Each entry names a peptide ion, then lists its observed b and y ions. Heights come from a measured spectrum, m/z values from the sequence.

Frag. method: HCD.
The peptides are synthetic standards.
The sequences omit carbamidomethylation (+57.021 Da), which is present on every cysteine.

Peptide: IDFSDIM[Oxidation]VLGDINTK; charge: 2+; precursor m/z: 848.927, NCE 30
147.113	17	y1
229.118	41	b2
248.160	14	y2
362.203	34	y3
376.187	9	b3
463.219	5	b4
475.287	23	y4
578.246	41	b5
590.314	19	y5
647.336	100	y6
661.337	8	y12^2
691.330	10	b6
760.420	81	y7
838.365	10	b7
859.488	59	y8
1006.524	75	y9
1119.608	18	y10
1234.635	15	y11
1321.667	20	y12

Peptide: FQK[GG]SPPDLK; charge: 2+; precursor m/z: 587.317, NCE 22
147.113	16	y1
260.197	60	y2
276.134	50	b2
375.224	4	y3
449.753	20	y7^2
472.277	9	y4
513.783	21	y8^2
518.272	53	b3
569.329	79	y5
605.304	41	b4
656.361	73	y6
702.357	3	b5
898.499	100	y7
914.437	39	b7
1026.558	3	y8
1027.521	13	b8

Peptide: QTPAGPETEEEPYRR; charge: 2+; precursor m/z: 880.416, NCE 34
175.119	47	y1
230.114	10	b2
327.166	2	b3
540.259	13	y8^2
591.336	28	y4
653.307	18	y10^2
681.818	22	y11^2
717.336	8	y12^2
720.379	10	y5
765.863	100	y13^2
793.360	5	b14^2
816.387	13	y14^2
849.421	13	y6
978.464	1	y7
1079.512	6	y8
1305.607	4	y10
1362.628	4	y11
1433.666	3	y12
1530.718	8	y13
1585.713	2	b14

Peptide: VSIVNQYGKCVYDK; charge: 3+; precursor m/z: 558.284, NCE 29
147.113	23	y1
187.108	30	b2
262.140	9	y2
300.192	3	b3
425.203	11	y3
524.271	3	y4
580.774	3	y9^2
637.795	37	y10^2
684.302	8	y5
687.330	67	y11^2
743.872	58	y12^2
787.388	100	y13^2
812.397	3	y6
869.419	17	y7
1032.482	15	y8
1160.541	4	y9
1274.583	7	y10